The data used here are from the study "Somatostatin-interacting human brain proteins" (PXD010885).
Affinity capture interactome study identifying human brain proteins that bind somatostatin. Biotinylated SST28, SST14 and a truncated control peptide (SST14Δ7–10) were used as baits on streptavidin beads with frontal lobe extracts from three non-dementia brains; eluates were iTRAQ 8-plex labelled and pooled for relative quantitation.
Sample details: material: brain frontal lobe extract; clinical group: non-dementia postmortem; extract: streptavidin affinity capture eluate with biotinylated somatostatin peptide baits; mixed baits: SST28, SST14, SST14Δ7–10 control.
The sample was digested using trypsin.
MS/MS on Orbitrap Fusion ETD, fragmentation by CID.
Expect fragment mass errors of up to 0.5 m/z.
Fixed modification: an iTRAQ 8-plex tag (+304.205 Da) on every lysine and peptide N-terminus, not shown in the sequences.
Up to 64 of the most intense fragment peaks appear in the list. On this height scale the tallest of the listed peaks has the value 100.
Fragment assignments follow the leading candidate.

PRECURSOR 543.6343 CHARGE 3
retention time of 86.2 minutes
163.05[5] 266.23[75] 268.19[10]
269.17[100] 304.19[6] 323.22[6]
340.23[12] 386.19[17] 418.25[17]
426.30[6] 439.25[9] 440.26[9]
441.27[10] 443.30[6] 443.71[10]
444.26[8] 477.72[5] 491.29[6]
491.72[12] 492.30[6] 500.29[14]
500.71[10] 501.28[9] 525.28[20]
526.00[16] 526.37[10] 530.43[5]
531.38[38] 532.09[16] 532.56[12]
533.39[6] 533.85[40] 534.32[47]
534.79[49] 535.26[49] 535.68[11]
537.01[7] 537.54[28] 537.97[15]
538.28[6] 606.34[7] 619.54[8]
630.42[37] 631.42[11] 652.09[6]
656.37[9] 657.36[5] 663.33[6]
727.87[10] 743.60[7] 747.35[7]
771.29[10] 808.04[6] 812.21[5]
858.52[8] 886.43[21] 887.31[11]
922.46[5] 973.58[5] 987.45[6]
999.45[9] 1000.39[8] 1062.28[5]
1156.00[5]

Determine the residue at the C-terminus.
R, that is, arginine.

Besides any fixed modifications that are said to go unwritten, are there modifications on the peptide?
No modifications to list.

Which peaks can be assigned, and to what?
| m/z | ion |
|---|---|
| 304.19 | y2 +ER |
| 441.27 | y3 +H |
| 656.37 | y5 +TN |
| 771.29 | y6 +D |
| 386.19 | y6++ |
| 886.43 | y7 +D |
| 443.71 | y7++ |
| 999.45 | y8 +L |
| 500.29 | y8++ |
| 606.34 | y10++ +LV |
| 418.25 | b1 +I |
| 531.38 | b2 +L |
| 266.23 | b2++ |
| 630.42 | b3 +V |
| 743.60 | b4 +L |
| 858.52 | b5 +D |
| 973.58 | b6 +D |
| 663.33 | b9++ +TNH |
| 727.87 | b10++ +E |
| 491.29 | y8-H2O++ |
| 631.42 | b3 iso1 |
| 657.36 | y5 iso1 |
| 887.31 | y7 iso1 |

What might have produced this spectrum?
- ILVLDDTNHER: 0.99

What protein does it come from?
2',3'-cyclic-nucleotide 3'-phosphodiesterase (CNP, P09543), residues 118 to 128.